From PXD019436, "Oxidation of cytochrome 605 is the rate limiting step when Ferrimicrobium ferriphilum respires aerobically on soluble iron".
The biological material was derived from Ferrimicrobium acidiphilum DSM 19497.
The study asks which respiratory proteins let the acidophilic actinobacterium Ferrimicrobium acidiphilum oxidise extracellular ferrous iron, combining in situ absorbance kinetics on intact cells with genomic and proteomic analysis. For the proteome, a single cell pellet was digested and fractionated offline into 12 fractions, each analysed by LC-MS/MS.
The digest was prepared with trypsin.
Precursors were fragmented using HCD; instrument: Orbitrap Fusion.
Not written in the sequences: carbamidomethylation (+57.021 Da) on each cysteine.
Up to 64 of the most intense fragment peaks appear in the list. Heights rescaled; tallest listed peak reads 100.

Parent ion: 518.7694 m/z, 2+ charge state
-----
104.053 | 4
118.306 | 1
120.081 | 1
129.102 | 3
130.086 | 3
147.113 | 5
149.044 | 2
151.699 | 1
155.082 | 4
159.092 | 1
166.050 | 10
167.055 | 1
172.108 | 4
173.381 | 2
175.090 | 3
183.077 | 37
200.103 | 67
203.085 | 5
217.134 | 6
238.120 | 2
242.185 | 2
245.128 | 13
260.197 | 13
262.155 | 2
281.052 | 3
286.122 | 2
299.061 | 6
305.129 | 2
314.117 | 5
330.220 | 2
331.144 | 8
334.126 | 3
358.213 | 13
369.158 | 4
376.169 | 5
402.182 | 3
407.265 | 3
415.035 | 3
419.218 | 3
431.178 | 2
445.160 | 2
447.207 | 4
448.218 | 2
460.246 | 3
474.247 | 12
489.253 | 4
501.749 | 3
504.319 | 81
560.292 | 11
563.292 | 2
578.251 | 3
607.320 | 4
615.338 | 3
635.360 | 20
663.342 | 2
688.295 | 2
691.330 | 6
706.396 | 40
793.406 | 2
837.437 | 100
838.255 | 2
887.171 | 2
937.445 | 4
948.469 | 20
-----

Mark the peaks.
m/z 104.053: Imm-M
m/z 120.081: Imm-F
m/z 129.102: y1-H2O
m/z 130.086: y1-NH3
m/z 147.113: y1
m/z 172.108: a2
m/z 175.090: int MA-CO
m/z 183.077: b2-NH3
m/z 200.103: b2
m/z 203.085: int MA
m/z 217.134: int PF-CO
m/z 242.185: y2-H2O
m/z 245.128: int PF
m/z 260.197: y2
m/z 314.117: b3-NH3
m/z 331.144: b3
m/z 334.126: int MAM
m/z 358.213: int PFL
m/z 376.169: int MPF
m/z 402.182: b4
m/z 407.265: y3
m/z 419.218: y7(2+)
m/z 431.178: int MAMP
m/z 447.207: int AMPF
m/z 489.253: int MPFL
m/z 504.319: y4
m/z 635.360: y5
m/z 706.396: y6
m/z 837.437: y7
m/z 948.469: y8-NH3

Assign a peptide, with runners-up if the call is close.
AQMAMPFLK [confident]

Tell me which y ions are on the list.
y1, y2, y3, y4, y5, y6 and y7.